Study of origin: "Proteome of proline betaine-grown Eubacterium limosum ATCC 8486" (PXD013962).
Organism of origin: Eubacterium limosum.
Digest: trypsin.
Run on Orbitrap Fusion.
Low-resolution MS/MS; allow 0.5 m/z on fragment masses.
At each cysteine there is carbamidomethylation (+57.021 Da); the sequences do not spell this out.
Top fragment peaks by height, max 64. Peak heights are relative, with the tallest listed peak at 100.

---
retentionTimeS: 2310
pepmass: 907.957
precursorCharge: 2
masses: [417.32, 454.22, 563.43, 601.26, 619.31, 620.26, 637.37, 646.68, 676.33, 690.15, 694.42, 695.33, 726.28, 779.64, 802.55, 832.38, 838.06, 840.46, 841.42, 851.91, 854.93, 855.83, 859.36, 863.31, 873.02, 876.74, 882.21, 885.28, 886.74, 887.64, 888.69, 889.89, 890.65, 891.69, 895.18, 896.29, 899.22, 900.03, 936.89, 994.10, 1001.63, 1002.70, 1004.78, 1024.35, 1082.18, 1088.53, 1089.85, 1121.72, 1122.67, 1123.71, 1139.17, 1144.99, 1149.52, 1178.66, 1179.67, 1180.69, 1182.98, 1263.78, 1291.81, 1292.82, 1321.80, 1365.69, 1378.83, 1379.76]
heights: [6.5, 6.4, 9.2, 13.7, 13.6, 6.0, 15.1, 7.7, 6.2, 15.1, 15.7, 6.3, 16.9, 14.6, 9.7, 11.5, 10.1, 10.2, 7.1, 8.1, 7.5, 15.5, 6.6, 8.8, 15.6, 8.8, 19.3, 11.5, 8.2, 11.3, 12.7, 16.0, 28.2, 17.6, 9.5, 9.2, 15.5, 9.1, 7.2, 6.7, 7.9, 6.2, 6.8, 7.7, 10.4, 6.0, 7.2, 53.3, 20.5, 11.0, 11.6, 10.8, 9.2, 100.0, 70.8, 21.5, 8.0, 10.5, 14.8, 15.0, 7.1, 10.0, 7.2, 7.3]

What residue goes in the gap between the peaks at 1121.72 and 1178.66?
The distance between the peaks is 56.94, which fits the residue mass of glycine (G), 57.02.

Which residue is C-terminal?
The residue is arginine (R).

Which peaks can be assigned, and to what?
563.43: y4, 619.31: b6-H2O, 620.26: b6-H2O isotope, 637.37: b6, 646.68: y11++, 676.33: b7-H2O, 690.15: y12++, 694.42: b7, 695.33: b7 isotope, 840.46: y6, 841.42: y6 isotope, 899.22: precursor-H2O++, 1121.72: y9, 1122.67: y9 isotope, 1178.66: y10, 1179.67: y10 isotope, 1291.81: y11, 1292.82: y11 isotope, 1365.69: b13, 1378.83: y12, 1379.76: y12 isotope

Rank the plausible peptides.
1) SDSFSIGPIANYLFQR - 99%

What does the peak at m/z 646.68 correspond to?
Ion y11++ is the peak at m/z 646.68: the last 11 residues (IGPIANYLFQR), charge 2+.

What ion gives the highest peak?
m/z 1178.66 corresponds to y10, i.e. the last 10 residues (GPIANYLFQR), charge 1+.

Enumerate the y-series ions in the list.
y4, y6, y9, y10, y11 and y12.

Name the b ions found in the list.
b6, b7 and b13.